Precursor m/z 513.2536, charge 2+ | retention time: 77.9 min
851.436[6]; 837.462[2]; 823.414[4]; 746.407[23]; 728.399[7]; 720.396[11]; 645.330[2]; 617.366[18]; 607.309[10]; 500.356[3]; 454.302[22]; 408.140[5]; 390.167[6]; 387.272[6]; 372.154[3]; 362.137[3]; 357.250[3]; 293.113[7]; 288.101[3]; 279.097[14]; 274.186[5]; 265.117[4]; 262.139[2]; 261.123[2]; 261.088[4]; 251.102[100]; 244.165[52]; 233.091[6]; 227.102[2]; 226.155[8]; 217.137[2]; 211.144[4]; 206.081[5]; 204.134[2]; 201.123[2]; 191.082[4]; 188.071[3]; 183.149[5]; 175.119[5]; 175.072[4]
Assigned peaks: y(2) 244.17; y(3) 357.25; y(4) 454.30; y(5) 617.37; y(6) 746.41; b(2) 279.10; b(3) 408.14; y(2)-H2O 226.16; y(6)-H2O 728.40; b(2)-H2O 261.09; a(2) 251.10; int PL-CO 183.15; int PL 211.14; int YP 261.12; int YE-CO 265.12; int YE 293.11; int EYP-H2O 372.15; int EYP 390.17
Best match: DYEYPLPK picked at isotope +1
ID confidence: 90%
Calculated mass: 1023.4913 Da
Cleavages seen: 5 of 7
Measured neutral mass: 1024.493 Da (M+1 peak)
Stretches of unproven order: D1-Y2, P7-K8

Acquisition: The sample comes from Aquifex aeolicus. Sample details: strain: VF5; material: cells; medium: SME mineral medium with thiosulfate under H2/CO2; time: late exponential phase; extract: total protein extract (5% SDS), S-Trap digestion. The peptides result from digestion with trypsin. The peptide ions were fragmented by HCD; the mass spectrometer was Q Exactive.